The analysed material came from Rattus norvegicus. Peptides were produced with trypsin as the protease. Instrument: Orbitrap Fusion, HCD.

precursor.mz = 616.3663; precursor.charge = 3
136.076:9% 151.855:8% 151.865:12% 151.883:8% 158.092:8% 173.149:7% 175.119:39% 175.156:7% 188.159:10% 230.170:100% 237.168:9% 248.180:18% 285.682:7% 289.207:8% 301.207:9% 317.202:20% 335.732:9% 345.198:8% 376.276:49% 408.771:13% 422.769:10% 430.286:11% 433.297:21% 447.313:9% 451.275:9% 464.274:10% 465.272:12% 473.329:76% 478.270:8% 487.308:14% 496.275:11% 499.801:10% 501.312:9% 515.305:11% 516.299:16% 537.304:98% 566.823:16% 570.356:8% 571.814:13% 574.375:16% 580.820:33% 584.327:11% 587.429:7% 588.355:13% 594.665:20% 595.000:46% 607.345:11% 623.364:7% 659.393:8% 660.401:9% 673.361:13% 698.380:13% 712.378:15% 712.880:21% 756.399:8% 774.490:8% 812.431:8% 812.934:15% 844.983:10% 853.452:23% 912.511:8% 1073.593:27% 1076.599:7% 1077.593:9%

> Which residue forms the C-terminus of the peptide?
The residue is lysine (K).

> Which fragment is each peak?
| m/z | ion |
|---|---|
| 230.170 | tag ion |
| 537.304 | b6 2+ |
| 473.329 | y2 |
| 376.276 | y1 |
| 580.820 | b7 2+ |
| 1073.593 | b6 |
| 574.375 | y3 |
| 571.814 | b7-H2O 2+ |
| 422.769 | b4 2+ |
| 237.168 | y2 2+ |
| 774.490 | y5 |
| 587.429 | b1 |

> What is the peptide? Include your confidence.
[+229.1629]-K[+229.1629]AGENDSITPK[+229.1629] [firm, 99%]

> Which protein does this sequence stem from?
THUMP domain containing 2 (Thumpd2, A0A0G2KA02), residues 136 to 146.

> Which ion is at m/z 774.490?
m/z 774.490 corresponds to y5, i.e. the last 5 residues (SITPK), charge 1+.

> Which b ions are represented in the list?
b1, b4, b6 and b7.